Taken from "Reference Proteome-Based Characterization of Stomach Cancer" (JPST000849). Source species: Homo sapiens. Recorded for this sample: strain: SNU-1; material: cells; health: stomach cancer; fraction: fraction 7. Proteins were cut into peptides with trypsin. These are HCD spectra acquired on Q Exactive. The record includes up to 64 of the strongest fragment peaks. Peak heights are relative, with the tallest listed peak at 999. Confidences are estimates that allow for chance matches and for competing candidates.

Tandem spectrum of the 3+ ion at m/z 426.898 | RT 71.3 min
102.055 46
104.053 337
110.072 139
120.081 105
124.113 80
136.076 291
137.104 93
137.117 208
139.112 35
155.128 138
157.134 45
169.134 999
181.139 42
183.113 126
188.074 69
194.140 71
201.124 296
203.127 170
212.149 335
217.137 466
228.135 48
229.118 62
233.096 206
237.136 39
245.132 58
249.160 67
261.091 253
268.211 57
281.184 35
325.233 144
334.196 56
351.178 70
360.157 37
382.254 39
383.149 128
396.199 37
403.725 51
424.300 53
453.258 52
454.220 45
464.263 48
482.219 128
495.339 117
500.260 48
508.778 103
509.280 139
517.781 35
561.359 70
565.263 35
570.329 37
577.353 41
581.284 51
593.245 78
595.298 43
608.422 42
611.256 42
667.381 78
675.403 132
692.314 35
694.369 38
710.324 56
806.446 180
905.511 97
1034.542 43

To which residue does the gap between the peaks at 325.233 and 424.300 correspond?
The distance between the peaks is 99.067, which fits the residue mass of valine (V), 99.068.

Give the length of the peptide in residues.
Residues: 11.

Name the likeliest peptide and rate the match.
{"LMEVMNHVLGK(+8)": 0.99}

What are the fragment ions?
y1 155.128
y2 212.149
y3 325.233
y4 424.300
y5 561.359
y5^2 281.184
y6 675.403
y7 806.446
y7^2 403.725
y8 905.511
y8^2 453.258
y9^2 517.781
b2 245.132
y1-H2O 137.117
y2-H2O 194.140
y9-H2O^2 508.778
a2 217.137
internal-NHV 351.178
internal-MEV 360.157
internal-MNH 383.149
internal-NHVL 464.263
internal-VMNH 482.219
Imm-E 102.055
Imm-M 104.053
Imm-H 110.072

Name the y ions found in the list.
y1, y2, y3, y4, y5, y6, y7, y8 and y9.

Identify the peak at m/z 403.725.
The peak at m/z 403.725 comes from y7^2, that is, the last 7 residues (MNHVLGK), charge 2+.